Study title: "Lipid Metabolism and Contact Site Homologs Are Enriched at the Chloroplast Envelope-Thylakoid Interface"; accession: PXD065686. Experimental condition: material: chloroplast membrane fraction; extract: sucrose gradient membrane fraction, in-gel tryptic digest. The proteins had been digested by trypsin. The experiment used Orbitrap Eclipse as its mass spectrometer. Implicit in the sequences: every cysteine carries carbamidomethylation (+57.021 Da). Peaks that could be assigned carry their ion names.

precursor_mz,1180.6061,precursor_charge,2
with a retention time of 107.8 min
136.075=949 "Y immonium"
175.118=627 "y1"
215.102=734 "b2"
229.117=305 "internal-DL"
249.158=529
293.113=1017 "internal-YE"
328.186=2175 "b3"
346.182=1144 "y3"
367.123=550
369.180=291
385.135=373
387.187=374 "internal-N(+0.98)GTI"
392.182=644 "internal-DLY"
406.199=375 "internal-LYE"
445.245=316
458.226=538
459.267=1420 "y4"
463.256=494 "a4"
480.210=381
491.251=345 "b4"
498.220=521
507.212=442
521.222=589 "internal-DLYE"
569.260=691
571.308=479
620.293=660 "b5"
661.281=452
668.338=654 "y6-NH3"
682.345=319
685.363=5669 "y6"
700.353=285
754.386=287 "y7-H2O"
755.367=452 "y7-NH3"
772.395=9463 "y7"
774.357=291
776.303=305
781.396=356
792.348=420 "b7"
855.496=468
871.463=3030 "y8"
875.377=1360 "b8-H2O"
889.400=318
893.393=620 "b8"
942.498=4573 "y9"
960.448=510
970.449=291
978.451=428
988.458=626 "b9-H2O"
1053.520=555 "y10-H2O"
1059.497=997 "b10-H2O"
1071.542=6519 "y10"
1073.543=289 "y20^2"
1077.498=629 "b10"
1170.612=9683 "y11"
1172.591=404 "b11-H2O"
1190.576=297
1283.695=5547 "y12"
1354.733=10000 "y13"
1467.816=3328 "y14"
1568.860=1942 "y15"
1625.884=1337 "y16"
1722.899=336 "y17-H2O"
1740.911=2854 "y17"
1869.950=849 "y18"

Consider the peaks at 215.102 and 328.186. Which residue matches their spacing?
The residue mass of leucine or isoleucine (L/I) is 113.084, which matches the gap of 113.084.

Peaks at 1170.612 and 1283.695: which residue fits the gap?
Here the gap is 113.083, a match for leucine or isoleucine (L/I) with its residue mass of 113.084.

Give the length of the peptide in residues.
Peptide length = 22 residues.

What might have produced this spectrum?
1) VDLYEN(+0.98)GTIAIVEAVSPELGNR (99%)

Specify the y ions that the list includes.
y1, y3, y4, y6, y7, y8, y9, y10, y11, y12, y13, y14, y15, y16, y17, y18 and y20.

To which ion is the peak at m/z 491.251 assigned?
m/z 491.251 is due to b4, that is, the first 4 residues (VDLY), charge 1+.

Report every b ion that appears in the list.
b2, b3, b4, b5, b7, b8 and b10.

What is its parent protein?
ATP-dependent zinc metalloprotease FTSH 2 (KIW84_014159, A0A9D5BMB7, Pisum sativum), residues 131 to 152 (not unique: other genes encoding it, 1).